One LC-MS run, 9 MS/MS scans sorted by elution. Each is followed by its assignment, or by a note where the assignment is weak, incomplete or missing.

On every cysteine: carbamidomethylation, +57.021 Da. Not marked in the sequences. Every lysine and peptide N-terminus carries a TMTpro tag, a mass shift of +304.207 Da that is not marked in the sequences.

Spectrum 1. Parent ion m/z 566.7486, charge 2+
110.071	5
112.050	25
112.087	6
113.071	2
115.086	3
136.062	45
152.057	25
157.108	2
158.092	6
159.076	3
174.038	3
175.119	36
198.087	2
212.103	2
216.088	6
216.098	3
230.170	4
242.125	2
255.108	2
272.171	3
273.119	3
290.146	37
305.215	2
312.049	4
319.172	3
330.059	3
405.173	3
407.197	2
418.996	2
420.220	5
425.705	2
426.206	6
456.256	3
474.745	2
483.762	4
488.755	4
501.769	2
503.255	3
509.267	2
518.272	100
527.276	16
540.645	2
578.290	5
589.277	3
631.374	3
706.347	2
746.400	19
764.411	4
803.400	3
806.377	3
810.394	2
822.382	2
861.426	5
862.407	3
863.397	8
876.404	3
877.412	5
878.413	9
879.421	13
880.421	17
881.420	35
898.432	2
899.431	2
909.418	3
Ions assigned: nothing assigned
Candidate: none found

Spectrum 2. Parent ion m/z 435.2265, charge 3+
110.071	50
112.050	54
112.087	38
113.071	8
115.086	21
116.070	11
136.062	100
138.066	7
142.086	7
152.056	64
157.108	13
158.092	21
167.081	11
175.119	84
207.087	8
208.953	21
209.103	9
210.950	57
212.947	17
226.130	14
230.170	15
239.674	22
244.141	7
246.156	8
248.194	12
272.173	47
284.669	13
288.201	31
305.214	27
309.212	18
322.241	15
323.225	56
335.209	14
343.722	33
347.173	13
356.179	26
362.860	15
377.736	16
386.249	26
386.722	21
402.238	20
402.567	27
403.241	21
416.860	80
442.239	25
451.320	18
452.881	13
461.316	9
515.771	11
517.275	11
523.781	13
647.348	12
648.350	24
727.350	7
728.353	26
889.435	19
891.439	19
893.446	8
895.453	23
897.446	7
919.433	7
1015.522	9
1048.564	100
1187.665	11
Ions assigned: nothing assigned
Candidate: unidentified

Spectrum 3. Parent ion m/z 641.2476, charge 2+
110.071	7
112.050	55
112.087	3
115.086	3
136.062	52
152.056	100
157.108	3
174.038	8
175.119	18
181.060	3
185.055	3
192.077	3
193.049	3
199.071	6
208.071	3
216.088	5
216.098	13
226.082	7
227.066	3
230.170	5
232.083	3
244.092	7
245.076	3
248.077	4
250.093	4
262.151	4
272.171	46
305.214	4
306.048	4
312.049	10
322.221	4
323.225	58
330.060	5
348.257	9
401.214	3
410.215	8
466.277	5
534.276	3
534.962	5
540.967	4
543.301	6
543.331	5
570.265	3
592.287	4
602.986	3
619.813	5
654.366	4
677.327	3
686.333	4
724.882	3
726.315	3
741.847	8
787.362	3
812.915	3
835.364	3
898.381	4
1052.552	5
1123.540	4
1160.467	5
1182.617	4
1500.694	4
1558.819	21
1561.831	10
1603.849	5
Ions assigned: nothing assigned
Candidate: not identified

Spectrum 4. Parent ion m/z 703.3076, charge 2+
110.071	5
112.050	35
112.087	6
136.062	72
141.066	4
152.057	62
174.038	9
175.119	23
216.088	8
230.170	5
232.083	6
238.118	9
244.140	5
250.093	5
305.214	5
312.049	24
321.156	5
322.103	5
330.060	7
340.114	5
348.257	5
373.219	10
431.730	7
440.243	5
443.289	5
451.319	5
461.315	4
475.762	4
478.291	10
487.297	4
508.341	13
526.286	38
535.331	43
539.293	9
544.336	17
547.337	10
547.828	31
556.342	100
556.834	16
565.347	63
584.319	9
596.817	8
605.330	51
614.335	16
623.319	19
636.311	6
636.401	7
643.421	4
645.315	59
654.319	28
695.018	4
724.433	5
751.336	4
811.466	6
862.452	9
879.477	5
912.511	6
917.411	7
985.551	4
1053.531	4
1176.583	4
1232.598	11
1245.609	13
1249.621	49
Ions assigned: nothing assigned
Candidate: no reliable match

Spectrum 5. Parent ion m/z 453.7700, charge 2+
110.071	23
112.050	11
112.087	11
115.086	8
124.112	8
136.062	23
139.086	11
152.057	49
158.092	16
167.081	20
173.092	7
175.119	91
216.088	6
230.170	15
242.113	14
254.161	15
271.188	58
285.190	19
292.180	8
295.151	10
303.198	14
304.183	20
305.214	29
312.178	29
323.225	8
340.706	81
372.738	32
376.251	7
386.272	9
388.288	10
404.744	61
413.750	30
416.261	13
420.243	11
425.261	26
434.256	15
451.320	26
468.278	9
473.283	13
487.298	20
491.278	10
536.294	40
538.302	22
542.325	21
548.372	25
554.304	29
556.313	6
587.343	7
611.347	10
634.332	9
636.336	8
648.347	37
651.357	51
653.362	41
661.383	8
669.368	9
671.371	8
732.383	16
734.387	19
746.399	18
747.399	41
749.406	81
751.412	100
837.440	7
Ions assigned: nothing assigned
Candidate: none found

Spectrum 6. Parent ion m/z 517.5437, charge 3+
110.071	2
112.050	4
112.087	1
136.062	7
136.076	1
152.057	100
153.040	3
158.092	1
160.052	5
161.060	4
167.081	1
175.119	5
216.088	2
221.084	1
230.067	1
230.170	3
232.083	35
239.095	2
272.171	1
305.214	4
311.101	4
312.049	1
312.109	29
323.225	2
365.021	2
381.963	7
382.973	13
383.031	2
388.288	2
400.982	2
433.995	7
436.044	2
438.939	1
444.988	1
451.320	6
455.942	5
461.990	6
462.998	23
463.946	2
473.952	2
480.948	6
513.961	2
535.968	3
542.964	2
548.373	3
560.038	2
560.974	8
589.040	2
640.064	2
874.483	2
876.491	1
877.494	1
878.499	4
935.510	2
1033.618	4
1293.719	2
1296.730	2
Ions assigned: nothing assigned
Candidate: no peptide assigned

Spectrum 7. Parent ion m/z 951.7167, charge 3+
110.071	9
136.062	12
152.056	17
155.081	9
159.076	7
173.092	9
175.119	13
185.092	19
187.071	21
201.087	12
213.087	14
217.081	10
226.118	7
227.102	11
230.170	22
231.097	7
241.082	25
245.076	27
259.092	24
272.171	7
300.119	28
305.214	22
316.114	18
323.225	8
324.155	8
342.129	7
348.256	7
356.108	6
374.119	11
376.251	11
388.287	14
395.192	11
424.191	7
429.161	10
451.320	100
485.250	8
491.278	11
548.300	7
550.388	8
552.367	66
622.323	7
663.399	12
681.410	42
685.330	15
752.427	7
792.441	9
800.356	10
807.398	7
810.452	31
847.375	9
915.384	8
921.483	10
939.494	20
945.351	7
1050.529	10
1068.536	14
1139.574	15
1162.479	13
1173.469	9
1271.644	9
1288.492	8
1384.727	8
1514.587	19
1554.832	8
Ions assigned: nothing assigned
Candidate: unassigned

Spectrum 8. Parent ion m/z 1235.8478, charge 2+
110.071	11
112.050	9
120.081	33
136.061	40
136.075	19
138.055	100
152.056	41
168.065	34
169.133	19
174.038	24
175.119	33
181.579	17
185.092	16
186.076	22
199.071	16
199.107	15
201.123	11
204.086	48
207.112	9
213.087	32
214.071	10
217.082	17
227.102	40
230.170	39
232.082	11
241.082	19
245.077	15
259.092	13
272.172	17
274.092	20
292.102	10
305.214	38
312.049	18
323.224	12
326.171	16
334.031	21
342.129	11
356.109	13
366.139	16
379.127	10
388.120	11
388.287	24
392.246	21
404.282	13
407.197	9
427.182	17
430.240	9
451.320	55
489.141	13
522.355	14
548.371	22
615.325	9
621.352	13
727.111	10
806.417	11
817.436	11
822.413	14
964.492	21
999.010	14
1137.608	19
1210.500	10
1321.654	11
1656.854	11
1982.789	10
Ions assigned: nothing assigned
Candidate: not identified

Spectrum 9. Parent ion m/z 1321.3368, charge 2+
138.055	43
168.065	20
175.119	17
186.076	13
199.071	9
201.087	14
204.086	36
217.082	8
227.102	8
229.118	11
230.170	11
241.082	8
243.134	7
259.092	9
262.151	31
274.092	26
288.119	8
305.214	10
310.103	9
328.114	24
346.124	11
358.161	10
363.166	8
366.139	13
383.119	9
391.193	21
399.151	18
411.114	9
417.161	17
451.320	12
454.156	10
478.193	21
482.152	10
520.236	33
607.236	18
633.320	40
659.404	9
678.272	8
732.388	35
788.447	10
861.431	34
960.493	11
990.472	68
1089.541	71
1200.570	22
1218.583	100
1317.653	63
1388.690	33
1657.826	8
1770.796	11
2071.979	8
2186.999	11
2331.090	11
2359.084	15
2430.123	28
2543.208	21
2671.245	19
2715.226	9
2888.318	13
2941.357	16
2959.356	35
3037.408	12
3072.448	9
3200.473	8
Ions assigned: nothing assigned
Candidate: unidentified

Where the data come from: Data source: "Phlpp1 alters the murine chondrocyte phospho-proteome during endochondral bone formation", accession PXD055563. Sample species: Mus musculus. Experimental condition: material: chondrocytes; extract: phosphopeptide enriched (Fe-NTA); fraction: 06. Protein cleavage by trypsin. Instrument for these spectra: Orbitrap Fusion Lumos.